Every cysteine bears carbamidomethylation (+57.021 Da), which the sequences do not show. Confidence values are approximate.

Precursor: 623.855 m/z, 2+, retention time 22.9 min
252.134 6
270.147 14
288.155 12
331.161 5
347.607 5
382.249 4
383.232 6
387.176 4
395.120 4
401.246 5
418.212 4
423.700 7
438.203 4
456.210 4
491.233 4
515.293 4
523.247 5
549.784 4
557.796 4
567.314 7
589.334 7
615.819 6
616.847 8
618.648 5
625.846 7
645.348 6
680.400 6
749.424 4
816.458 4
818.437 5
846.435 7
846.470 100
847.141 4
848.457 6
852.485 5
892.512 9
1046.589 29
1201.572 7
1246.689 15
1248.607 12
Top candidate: TVSIPLNFLDK
Est. probability: 0.90
Alternatives: none found
Calculated mass: 1245.6969 Da
Intensity explained: 48%
Bonds covered: 4 of 10
From protein: Glycoside hydrolase family 97 protein (Amuc_1420, B2UKX0)
Taxon: Akkermansia muciniphila
Interpreted peaks:
252.134 6 none
270.147 14 b(3)-H2O
288.155 12 b(3)
331.161 5 none
347.607 5 none
382.249 4 none
383.232 6 b(4)-H2O
387.176 4 none
395.120 4 none
401.246 5 b(4)
418.212 4 none
423.700 7 none
438.203 4 none
456.210 4 none
491.233 4 none
515.293 4 y(9)-NH3++
523.247 5 none
549.784 4 none
557.796 4 none
567.314 7 none
589.334 7 none
615.819 6 none
616.847 8 none
618.648 5 none
625.846 7 none
645.348 6 none
680.400 6 none
749.424 4 y(6)
816.458 4 none
818.437 5 none
846.435 7 none
846.470 100 y(7)
847.141 4 none
848.457 6 none
852.485 5 none
892.512 9 none
1046.589 29 y(9)
1201.572 7 none
1246.689 15 none
1248.607 12 none

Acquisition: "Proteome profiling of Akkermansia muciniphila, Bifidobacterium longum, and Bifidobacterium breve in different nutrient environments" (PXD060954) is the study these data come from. Sample: Akkermansia muciniphila ATCC BAA-835. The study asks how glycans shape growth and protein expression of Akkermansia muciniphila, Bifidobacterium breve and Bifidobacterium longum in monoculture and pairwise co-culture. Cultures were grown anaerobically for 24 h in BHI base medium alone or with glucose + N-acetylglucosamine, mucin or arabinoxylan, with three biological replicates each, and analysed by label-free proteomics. The sample: strain: ATCC BAA-835; treatment: monoculture; medium: BHI base medium; material: cell pellet; time: 24 h. Peptides were produced with trypsin as the protease. The mass spectrometer used for acquisition was timsTOF Pro.